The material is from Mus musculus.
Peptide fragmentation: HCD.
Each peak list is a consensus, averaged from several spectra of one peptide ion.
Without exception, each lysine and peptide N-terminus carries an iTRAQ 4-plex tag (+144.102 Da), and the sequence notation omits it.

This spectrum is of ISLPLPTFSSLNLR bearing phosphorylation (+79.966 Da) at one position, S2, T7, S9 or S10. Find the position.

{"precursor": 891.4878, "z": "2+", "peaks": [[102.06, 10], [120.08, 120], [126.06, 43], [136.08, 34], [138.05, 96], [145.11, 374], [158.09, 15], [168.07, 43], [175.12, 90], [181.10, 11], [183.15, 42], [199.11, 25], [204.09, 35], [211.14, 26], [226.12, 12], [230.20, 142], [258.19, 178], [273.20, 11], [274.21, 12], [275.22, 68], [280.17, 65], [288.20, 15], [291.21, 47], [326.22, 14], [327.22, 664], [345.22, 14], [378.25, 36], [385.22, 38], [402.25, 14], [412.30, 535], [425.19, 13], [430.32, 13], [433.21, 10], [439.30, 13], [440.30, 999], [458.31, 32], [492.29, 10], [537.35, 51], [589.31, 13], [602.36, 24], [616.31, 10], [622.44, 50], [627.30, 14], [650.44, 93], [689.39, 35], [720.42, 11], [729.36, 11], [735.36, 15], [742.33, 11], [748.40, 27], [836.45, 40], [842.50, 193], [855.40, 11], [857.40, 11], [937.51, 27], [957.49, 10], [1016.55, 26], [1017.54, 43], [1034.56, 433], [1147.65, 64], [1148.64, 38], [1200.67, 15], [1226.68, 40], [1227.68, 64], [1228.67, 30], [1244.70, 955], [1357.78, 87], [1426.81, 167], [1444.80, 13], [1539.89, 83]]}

IS[Phospho]LPLPTFSSLNLR, with S2 as the site. Evidence: y9 at 1034.56, y11 at 1244.70 and y12 at 1357.78. Fits S2. Does not fit T7. Checked against y9 at 1034.56, y11 at 1244.70 and y12 at 1357.78: S2 fits, no fit for S9. y9 at 1034.56, y11 at 1244.70 and y12 at 1357.78 can be explained by S2 but not by S10.

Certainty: 99%
Peak identities:
  440.30 b3-H3PO4
  1244.70 y11
  327.22 b2-H3PO4
  1034.56 y9
  145.11 intact tag
  842.50 p-H3PO4^2+
  258.19 b1
  1426.81 y13-H3PO4
  230.20 a1
  120.08 imm. F
  650.44 b5-H3PO4
  175.12 y1
  1357.78 y12
  1147.65 y10
  1227.68 y11-NH3
  537.35 b4-H3PO4
  1017.54 y9-NH3
  183.15 internal LP-CO
  836.45 y7
  1226.68 y11-H2O
  1148.64 y10 iso1
  385.22 y3-NH3
  689.39 y6
  1228.67 y11-NH3 iso1
  937.51 y8
  748.40 b5
  211.14 internal LP
  1016.55 y9-H2O
  199.11 internal PT
  602.36 y5
  288.20 y2
  158.09 y1-NH3
  402.25 y3
  425.19 b2
  181.10 internal PT-H2O
  720.42 a5
  433.21 internal PTFS